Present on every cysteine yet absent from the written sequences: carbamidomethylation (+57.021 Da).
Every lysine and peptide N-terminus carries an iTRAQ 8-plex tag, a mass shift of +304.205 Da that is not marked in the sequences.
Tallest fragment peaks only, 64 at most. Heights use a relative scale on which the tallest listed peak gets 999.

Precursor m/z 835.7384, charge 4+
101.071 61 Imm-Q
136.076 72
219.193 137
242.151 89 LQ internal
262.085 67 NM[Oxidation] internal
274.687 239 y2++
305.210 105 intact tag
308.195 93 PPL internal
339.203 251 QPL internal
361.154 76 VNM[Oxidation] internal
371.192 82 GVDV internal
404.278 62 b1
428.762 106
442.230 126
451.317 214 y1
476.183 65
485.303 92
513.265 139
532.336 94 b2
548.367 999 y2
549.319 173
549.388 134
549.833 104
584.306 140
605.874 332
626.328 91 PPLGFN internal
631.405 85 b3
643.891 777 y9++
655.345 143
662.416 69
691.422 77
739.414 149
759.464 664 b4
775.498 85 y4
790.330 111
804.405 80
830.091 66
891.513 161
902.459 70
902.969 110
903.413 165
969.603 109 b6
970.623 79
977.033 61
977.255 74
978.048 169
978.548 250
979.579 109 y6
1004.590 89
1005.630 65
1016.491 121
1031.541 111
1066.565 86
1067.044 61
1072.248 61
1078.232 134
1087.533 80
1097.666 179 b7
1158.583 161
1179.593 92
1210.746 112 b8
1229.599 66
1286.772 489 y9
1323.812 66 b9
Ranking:
- VQVQPLQILGVDVNM[Oxidation]VPPLGFNLPK [0.99]
Mods: oxidation on M15
Calculated mass: 3338.9250 Da
Precursor error: -0.1 ppm
Share of listed intensity explained: 53%
Protein: Plastid lipid-associated protein/fibrillin conserved domain-containing protein (PHATR_43886, B5Y4N5)
Location: 204-228
Organism: Phaeodactylum tricornutum

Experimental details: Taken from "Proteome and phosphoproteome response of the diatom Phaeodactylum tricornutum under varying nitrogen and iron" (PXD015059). Species of origin: Phaeodactylum tricornutum. The sample: material: cells. The protease here was trypsin. The measurements were made on LTQ Orbitrap Velos.